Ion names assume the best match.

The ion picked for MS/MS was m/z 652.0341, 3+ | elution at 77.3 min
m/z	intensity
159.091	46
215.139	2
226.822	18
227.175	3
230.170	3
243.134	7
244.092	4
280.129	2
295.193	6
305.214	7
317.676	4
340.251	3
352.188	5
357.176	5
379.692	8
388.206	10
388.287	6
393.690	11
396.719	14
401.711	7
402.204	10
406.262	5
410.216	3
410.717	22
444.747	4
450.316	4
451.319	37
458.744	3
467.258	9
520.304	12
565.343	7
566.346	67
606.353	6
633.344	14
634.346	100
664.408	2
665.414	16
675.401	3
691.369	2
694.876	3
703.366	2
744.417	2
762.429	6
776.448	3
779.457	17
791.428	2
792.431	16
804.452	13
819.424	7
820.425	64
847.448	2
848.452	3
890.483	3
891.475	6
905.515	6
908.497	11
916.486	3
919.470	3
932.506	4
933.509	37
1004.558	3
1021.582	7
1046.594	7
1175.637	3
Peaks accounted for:
| m/z | ion |
|---|---|
| 451.319 | y1 +K[TMTpro] |
| 566.346 | y2 +D |
| 665.414 | y3 +V |
| 779.457 | y4 +N |
| 908.497 | y5 +E |
| 1021.582 | y6 +L |
| 406.262 | b1 +[TMTpro]-T |
| 520.304 | b2 +N |
| 634.346 | b3 +N |
| 820.425 | b4 +W |
| 933.509 | b5 +L |
| 1046.594 | b6 +L |
| 1175.637 | b7 +E |
| 762.429 | y4-NH3 |
| 890.483 | y5-H2O |
| 891.475 | y5-NH3 |
| 1004.558 | y6-NH3 |
| 916.486 | b5-NH3 |
| 606.353 | a3 |
| 792.431 | a4 |
| 905.515 | a5 |
| 215.139 | int LE-CO |
| 227.175 | int LL |
| 243.134 | int LE |
| 244.092 | int EN |
| 357.176 | int LEN |
| 159.091 | imm(W) |
| 305.214 | tag ion |
Rank 1: [TMTpro]-TNNWLLENVDK[TMTpro] - confident, 99%
PTMs: a TMTpro tag on the N-terminus and a TMTpro tag on K11 | Chemical formula: C75[13C]14H142N18[15N]4O26 | Theoretical neutral mass: 1953.0817 Da | Mass error: -0.6 ppm | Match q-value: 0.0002 | From protein: Proline iminopeptidase (pip, Q6MHR0) | Species: Bdellovibrio bacteriovorus | Neutral mass: 1953.080 Da | Order taken from the database: none

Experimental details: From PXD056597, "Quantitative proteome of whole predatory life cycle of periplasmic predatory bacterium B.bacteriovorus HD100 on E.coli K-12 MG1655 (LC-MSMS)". The sample was prepared from Bdellovibrio bacteriovorus HD100. Conditions of this sample: strain: HD100 and K-12 MG1655; material: cell pellet; genotype: wild type; medium: Ca/HEPES buffer. The proteins had been digested by trypsin. Which instrument? Orbitrap Fusion Lumos.